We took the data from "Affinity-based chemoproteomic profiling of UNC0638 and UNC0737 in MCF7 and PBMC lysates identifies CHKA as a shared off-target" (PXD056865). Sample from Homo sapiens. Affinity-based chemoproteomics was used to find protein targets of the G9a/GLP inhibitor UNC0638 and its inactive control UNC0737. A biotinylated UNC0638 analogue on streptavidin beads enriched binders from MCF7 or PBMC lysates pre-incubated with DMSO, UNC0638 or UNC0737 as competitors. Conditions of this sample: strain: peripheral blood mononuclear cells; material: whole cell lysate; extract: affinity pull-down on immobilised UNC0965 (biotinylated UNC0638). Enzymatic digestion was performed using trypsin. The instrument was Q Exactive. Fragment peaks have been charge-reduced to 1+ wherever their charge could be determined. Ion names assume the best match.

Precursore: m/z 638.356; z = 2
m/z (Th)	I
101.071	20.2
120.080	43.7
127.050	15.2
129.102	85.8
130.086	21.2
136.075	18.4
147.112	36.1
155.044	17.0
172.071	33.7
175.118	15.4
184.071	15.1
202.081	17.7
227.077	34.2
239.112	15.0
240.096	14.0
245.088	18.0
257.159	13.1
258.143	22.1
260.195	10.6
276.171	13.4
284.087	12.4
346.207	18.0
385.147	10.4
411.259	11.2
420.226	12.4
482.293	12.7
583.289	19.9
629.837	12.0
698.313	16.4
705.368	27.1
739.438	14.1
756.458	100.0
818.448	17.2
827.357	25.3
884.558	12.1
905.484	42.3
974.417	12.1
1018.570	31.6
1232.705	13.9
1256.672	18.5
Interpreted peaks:
| m/z | ion |
|---|---|
| 147.11 | y1 |
| 346.21 | y3 |
| 756.46 | y7 |
| 884.56 | y8 |
| 245.09 | b2 |
| 129.10 | y1-H2O |
| 130.09 | y1-NH3 |
| 257.16 | y2-H2O |
| 258.14 | y2-NH3 |
| 739.44 | y7-NH3 |
| 227.08 | b2-H2O |
| 629.84 | p-NH3(2+) |
| 411.26 | internal-PSLL |
| 482.29 | internal-PSLLA |
| 101.07 | Imm-Q |
| 120.08 | Imm-F |
Proposed sequence: [+43.0058]-SNFKPSLLAQK
Match probability: 90%
PTMs: carbamylation on the N-terminus
Theoretical neutral mass: 1274.6983 Da
Share of listed intensity explained: 52%
Source protein: AP-2 complex subunit mu (AP2M1, Q96CW1)
Position in protein: 309-319
Taxon: Homo sapiens
Measured neutral mass: 1274.697 Da
Stretches of unproven order: S1-N2, P5-L8, A9-Q10